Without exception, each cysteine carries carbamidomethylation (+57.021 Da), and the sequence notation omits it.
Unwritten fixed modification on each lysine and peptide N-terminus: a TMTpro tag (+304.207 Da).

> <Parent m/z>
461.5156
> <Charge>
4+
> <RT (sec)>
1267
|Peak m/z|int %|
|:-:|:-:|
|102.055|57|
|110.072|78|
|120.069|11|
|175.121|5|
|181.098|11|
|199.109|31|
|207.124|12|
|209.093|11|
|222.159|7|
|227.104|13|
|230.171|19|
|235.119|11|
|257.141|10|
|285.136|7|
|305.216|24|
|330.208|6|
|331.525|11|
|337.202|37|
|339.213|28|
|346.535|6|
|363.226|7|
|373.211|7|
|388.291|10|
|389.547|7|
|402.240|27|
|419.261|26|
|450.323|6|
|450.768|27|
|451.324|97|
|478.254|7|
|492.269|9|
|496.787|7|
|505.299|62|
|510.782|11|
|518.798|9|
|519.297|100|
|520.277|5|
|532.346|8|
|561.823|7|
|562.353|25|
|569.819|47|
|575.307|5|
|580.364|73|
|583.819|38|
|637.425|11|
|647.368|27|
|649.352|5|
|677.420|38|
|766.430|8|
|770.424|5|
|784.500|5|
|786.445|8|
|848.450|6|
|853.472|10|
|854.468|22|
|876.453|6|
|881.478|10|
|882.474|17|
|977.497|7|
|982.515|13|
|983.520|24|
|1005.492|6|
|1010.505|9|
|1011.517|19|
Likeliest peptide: NLDRPHEPEK
P(correct): 99%
Modifications: only the fixed ones; Bond coverage: 9 of 9; From protein: Actin-binding protein WASF1 (Wasf1, Q8R5H6); Taxon: Mus musculus; Precursor neutral mass: 1842.033 Da
Assignments: imm. E (102.06) | imm. H (110.07) | int EP-CO (199.11) | int PH-CO (207.12) | int EP-H2O (209.09) | int EP (227.10) | int PH (235.12) | intact tag (305.22) | y3-H2O++ (330.21) | y3++ (339.21) | b6+++ (346.54) | b7+++ (389.55) | b4++ (402.24) | b1 (419.26) | b5++ (450.77) | y1 (451.32) | b6-NH3++ (510.78) | b6++ (519.30) | b2 (532.35) | y2-H2O (562.35) | b7-NH3++ (575.31) | y2 (580.36) | b7++ (583.82) | b3 (647.37) | y3 (677.42) | b4-NH3 (786.45)

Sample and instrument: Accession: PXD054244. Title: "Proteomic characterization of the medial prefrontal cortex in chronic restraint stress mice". The sample was obtained from Mus musculus. Recorded for this sample: material: medial prefrontal cortex. The protease here was trypsin. Acquisition instrument: Orbitrap Fusion Lumos.